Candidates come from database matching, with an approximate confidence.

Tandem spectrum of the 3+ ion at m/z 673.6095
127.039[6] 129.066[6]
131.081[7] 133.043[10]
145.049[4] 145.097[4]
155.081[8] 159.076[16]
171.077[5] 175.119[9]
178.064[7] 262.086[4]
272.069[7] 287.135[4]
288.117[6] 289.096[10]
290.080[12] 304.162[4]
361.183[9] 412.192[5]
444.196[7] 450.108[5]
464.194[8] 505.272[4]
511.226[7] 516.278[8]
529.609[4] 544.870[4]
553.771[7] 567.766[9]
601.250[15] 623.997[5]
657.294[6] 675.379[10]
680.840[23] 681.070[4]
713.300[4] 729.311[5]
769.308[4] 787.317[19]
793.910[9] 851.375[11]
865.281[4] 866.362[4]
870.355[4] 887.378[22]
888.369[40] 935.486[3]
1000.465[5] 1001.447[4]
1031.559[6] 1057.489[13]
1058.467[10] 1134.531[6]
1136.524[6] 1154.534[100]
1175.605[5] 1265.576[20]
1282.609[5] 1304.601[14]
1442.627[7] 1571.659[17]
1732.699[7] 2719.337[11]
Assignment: TGQ[+0.9840]C[+57.0215]EC[+57.0215]QPGITGQHC[+57.0215]ER (prob. 0.98)
Modifications: deamidation on Q3, carbamidomethylation on C4, carbamidomethylation on C6 and carbamidomethylation on C15
Precursor error: +1.3 ppm
Share of listed intensity explained: 54%
Cleavages seen: 14 of 16
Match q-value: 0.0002
Measured neutral mass: 2017.807 Da
Ion assignments: y1 = 175.12, y2 = 304.16, y3 = 464.19, y4 = 601.25, y5 = 729.31, y7 = 887.38, y7++ = 444.20, y8 = 1000.47, y9 = 1057.49, y10 = 1154.53, y11 = 1282.61, y12 = 1442.63, y13 = 1571.66, y14++ = 866.36, b2 = 159.08, b3 = 288.12, b7 = 865.28, y2-NH3 = 287.14, y6-NH3 = 769.31, y7-NH3 = 870.36, y10-H2O = 1136.52, y11-NH3 = 1265.58, y12-NH3++ = 713.30, a2 = 131.08, int(PG) = 155.08, int(Q[+0.9840]C[+57.0215]-CO) = 262.09, int(C[+57.0215]Q) = 289.10, int(Q[+0.9840]C[+57.0215]) = 290.08, int(C[+57.0215]EC[+57.0215]) = 450.11, imm C(cam) = 133.04

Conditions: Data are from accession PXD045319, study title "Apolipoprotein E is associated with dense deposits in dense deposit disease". The specimen is from Homo sapiens. The study compares the glomerular proteome of two forms of C3 glomerulopathy, dense deposit disease and C3 glomerulonephritis, to explain why deposits appear dense only in dense deposit disease. Glomeruli were laser-microdissected from kidney biopsies of patient cases and controls and analysed by label-free LC-MS/MS. Conditions of this sample: material: laser-microdissected glomeruli (FFPE kidney biopsy). The peptides result from digestion with trypsin.